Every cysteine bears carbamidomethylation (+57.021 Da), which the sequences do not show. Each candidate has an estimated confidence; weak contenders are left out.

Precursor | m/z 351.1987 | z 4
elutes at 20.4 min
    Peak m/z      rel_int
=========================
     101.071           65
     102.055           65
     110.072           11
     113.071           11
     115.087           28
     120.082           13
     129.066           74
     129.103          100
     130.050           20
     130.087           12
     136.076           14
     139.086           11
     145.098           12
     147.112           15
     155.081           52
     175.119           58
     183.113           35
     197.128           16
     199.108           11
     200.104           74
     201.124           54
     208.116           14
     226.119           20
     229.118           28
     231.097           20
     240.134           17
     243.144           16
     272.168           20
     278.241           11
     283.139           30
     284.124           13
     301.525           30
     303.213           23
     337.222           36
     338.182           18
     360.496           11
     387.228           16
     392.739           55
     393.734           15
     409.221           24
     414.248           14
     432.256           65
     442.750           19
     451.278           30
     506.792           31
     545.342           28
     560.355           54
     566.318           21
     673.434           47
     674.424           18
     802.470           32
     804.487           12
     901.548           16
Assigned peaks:
* 147.112 = y1 +K
* 303.213 = y2 +R
* 432.256 = y3 +E
* 560.355 = y4 +K
* 673.434 = y5 +L
* 337.222 = y5++
* 802.470 = y6 +E
* 901.548 = y7 +V
* 451.278 = y7++
* 566.318 = y9++ +TE
* 129.066 = b2 +AG
* 200.104 = b3 +A
* 129.103 = y1-H2O
* 130.087 = y1-NH3
* 414.248 = y3-H2O
* 208.116 = y3-NH3++
* 272.168 = y4-NH3++
* 392.739 = y6-H2O++
* 506.792 = y8-H2O++
* 101.071 = a2
* 201.124 = int. EV-CO
* 229.118 = int. EV
* 231.097 = int. TE
* 102.055 = imm E
Suggested sequence: AGAATEVELKERK, secure
Mods: none | Cleavages seen: 10 of 12 | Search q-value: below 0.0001 | Protein: Chaperonin GroEL (groL, A0ABY6I7C9) | Taxon: Streptomyces peucetius | Order taken from the database: A1-G2, T5-E6

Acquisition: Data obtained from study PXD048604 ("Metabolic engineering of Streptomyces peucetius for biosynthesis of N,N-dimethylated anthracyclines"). Organism: Streptomyces peucetius subsp. caesius. Proteins were cut into peptides with trypsin. The instrument in this experiment was Q Exactive HF; ions were fragmented by HCD.